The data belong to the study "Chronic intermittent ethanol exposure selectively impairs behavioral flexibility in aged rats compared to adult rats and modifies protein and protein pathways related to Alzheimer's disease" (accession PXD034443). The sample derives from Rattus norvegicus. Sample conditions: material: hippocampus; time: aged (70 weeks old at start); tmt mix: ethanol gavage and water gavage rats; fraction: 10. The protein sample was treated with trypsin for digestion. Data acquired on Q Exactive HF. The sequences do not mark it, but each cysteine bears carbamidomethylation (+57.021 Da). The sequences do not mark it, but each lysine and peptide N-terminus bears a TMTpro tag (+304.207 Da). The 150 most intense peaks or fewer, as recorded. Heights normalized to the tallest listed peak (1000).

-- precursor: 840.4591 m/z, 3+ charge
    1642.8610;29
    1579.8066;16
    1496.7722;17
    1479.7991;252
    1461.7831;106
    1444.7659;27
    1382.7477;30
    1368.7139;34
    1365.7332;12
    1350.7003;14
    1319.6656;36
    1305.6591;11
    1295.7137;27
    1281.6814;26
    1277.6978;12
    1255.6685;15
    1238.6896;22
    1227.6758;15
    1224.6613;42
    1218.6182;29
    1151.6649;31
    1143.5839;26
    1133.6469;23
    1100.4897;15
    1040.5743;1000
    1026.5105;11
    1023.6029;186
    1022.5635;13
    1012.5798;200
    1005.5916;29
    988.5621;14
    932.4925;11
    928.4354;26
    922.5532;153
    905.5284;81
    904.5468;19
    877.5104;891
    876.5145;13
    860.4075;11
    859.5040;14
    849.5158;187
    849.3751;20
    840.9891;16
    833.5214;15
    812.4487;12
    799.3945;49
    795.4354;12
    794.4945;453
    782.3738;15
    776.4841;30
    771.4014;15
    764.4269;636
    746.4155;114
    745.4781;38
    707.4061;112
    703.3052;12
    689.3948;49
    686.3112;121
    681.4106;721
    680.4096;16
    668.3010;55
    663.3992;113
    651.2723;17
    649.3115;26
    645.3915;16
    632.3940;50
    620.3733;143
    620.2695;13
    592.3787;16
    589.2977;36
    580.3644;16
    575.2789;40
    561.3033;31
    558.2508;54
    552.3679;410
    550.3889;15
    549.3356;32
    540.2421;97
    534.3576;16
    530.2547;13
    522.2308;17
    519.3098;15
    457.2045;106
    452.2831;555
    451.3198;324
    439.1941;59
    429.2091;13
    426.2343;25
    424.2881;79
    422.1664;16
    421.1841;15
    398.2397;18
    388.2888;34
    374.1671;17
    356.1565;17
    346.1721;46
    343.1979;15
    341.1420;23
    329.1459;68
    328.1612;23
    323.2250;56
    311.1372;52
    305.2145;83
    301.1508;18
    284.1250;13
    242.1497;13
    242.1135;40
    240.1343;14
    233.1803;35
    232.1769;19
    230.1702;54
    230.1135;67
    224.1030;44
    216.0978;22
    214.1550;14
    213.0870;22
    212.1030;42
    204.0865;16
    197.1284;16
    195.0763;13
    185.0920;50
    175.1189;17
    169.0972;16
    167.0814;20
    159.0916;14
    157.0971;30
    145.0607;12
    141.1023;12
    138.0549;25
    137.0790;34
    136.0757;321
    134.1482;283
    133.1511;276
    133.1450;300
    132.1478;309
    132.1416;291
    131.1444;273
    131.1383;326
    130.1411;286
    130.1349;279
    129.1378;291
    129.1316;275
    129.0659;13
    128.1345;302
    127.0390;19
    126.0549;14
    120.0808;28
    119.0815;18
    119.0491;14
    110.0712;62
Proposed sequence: FPASGLYPSGSQTQIETK - very high, 99%
Modified residues: only the fixed ones
Formula: C101[13C]14H181N23[15N]4O35
Calculated monoisotopic mass: 2518.3564 Da
Mass error: -0.4 ppm
Bonds covered: 17 of 17
Neutral mass: 2518.355 Da
Order not fixed by the main ion series: none
Assigned peaks:
451.3198 y1
552.3679 y2
681.4106 y3
794.4945 y4
922.5532 y5
1023.6029 y6
1151.6649 y7
1238.6896 y8
1295.7137 y9
1382.7477 y10
1479.7991 y11
1642.8610 y12
452.2831 b1
549.3356 b2
620.3733 b3
707.4061 b4
764.4269 b5
877.5104 b6
1040.5743 b7
1224.6613 b9
1281.6814 b10
1368.7139 b11
1496.7722 b12
534.3576 y2-H2O
663.3992 y3-H2O
776.4841 y4-H2O
904.5468 y5-H2O
905.5284 y5-NH3
1005.5916 y6-H2O
1133.6469 y7-H2O
1277.6978 y9-H2O
1461.7831 y11-H2O
689.3948 b4-H2O
746.4155 b5-H2O
859.5040 b6-H2O
1022.5635 b7-H2O
1350.7003 b11-H2O
1579.8066 b13-H2O
424.2881 a1
592.3787 a3
849.5158 a6
1012.5798 a7
141.1023 internal PA-CO
145.0607 internal SG
157.0971 internal PS-CO
167.0814 internal PS-H2O
169.0972 internal PA
185.0920 internal PS
212.1030 internal QT-H2O
214.1550 internal QI-CO
216.0978 internal SQ
224.1030 internal PSG-H2O
230.1135 internal QT
242.1135 internal PSG
242.1497 internal QI
329.1459 internal PSGS
343.1979 internal TQI
374.1671 internal GSQT
426.2343 internal PASGL
457.2045 internal PSGSQ
558.2508 internal PSGSQT
589.2977 internal PASGLY
120.0808 imm(F)
136.0757 imm(Y)
305.2145 tag ion
128.1345 reporter ion
129.1316 reporter ion
129.1378 reporter ion
130.1349 reporter ion
130.1411 reporter ion
131.1383 reporter ion
131.1444 reporter ion
132.1416 reporter ion
132.1478 reporter ion
133.1450 reporter ion
133.1511 reporter ion
134.1482 reporter ion
137.0790 imm(Y) M+1